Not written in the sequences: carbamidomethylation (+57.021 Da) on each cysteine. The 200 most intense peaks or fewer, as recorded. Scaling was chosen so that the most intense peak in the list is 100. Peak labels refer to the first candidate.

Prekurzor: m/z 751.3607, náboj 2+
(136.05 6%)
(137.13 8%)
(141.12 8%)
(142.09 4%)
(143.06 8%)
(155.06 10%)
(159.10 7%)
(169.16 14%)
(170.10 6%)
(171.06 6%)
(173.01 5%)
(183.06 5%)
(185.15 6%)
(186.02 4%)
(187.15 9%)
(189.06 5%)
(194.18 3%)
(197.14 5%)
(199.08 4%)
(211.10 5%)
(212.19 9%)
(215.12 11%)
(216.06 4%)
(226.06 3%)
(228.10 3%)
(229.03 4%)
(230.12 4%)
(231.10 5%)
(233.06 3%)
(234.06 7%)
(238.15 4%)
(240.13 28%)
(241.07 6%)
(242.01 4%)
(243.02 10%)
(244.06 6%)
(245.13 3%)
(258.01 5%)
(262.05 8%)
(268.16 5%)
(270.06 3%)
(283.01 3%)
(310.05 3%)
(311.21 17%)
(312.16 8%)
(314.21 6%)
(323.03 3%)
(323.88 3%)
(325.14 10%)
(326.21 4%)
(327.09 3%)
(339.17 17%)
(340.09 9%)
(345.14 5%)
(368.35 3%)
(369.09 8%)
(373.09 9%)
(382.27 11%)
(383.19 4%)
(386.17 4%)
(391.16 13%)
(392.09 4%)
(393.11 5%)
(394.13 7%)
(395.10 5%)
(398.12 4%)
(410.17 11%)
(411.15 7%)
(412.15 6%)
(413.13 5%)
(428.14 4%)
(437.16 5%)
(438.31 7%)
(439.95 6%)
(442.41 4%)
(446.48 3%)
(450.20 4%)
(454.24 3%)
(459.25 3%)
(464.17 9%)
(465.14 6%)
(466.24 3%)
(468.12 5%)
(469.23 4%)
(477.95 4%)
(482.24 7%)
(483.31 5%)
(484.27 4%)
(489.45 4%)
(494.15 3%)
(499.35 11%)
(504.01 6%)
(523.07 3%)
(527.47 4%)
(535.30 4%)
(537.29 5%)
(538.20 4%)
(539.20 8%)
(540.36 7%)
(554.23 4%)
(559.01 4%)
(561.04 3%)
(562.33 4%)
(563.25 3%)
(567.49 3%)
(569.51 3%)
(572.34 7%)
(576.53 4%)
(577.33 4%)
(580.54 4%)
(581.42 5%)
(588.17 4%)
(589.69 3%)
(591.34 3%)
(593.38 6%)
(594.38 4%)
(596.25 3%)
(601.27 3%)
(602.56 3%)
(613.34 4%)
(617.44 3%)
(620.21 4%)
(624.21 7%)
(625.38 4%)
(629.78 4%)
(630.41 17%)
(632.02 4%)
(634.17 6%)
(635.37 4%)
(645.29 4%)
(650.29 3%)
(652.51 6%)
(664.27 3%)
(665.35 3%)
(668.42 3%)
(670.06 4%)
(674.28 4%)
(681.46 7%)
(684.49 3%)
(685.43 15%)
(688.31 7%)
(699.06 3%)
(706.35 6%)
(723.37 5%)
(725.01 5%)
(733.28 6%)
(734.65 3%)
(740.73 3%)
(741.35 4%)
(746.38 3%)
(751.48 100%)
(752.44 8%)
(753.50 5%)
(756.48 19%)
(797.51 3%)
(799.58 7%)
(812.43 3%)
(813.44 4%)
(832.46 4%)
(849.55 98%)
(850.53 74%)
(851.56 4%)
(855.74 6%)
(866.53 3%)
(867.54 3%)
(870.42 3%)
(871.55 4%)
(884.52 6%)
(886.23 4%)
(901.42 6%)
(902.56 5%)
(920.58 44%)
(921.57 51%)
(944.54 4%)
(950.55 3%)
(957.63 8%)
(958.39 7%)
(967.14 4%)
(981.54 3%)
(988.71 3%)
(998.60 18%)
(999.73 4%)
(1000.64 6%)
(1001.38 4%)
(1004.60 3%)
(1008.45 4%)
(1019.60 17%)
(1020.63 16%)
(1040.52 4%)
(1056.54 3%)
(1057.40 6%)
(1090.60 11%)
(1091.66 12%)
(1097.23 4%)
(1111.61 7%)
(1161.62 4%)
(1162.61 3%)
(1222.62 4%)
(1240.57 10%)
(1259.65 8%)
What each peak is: 155.06: y1 +K[Label:13C(6)15N(2)]; 212.19: y2 +G; 325.14: y3 +L; 499.35: y5 +SS; 685.43: y6 +W; 756.48: y7 +A; 884.52: y8 +Q; 998.60: y9 +N; 1111.61: y10 +L; 1240.57: y11 +E; 262.05: b2 +CT; 391.16: b3 +E; 746.38: b6 +LNQ; 1090.60: b9 +AWS; 137.13: y1-18; 866.53: y8-18; 373.09: b3-18; 601.27: b5-17; 159.10: Imm-W; 392.09: b3 isotope; 999.73: y9 isotope
Suggested sequence: CTELNQAWSSLGK[Label:13C(6)15N(2)]
Reliability: almost certain
Runners-up: none
Chemical formula: C57[13C]6H100N16[15N]2O22S; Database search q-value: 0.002; Source protein: Spectrin alpha chain, non-erythrocytic 1 (SPTAN1, Q13813); Position in protein: 1314-1326; Organism: Homo sapiens; Order not shown by the fragments: C1-T2

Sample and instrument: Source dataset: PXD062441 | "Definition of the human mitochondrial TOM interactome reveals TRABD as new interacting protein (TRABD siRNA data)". In terms of species, the sample is from Homo sapiens. Sample details: strain: HEK293 Flp-In T-REx; material: whole cell lysate; medium: SILAC DMEM high glucose with 10% dialyzed FBS; time: 72 h after siRNA transfection; silac mix: TRABD siRNA versus non-targeting siRNA. Protease: trypsin. Mass spectrometer: Orbitrap Ascend. Fragmentation method: HCD. Expect fragment mass errors of up to 0.5 m/z.